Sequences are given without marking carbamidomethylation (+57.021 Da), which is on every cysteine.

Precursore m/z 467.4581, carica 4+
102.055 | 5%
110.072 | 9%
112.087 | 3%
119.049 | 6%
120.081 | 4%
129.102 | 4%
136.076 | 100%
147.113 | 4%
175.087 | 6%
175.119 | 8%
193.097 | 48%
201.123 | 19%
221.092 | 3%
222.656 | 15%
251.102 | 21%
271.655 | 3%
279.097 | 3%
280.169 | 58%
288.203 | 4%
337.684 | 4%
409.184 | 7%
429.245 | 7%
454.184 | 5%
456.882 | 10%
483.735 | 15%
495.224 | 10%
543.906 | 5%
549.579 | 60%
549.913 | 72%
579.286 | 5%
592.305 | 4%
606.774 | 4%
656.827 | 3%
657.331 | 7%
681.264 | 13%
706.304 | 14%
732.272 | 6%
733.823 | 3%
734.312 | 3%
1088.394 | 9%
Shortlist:
1. GYYDRMDYEDDRLR: 99%
Mods: none
Elemental formula: C79H115N23O28S
Calculated mass: 1865.8003 Da
Precursor error: +1.6 ppm
Explained intensity: 77%
Bond coverage: 10 of 13
Organism: Homo sapiens
Neutral mass: 1865.803 Da
Order taken from the database: G1-Y2, M6-D7, Y8-E9
Ion assignments: 102.055 Imm-E | 112.087 Imm-R-NH3 | 136.076 Imm-Y | 175.119 y1 | 193.097 a2 | 221.092 b2 | 222.656 y3++ | 251.102 internal-YD-CO | 271.655 y4-NH3++ | 279.097 internal-YD | 280.169 y4++ | 288.203 y2 | 337.684 y5++ | 456.882 y10+++ | 483.735 y7++ | 495.224 y11+++ | 549.579 y12+++ | 549.913 y12+++ M+1 | 606.774 y9++ | 657.331 y5-NH3 | 733.823 y11-NH3++

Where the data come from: Taxon: Homo sapiens. Sample conditions: method: Q Exactive, LC-MS/MS. Acquired with HCD fragmentation.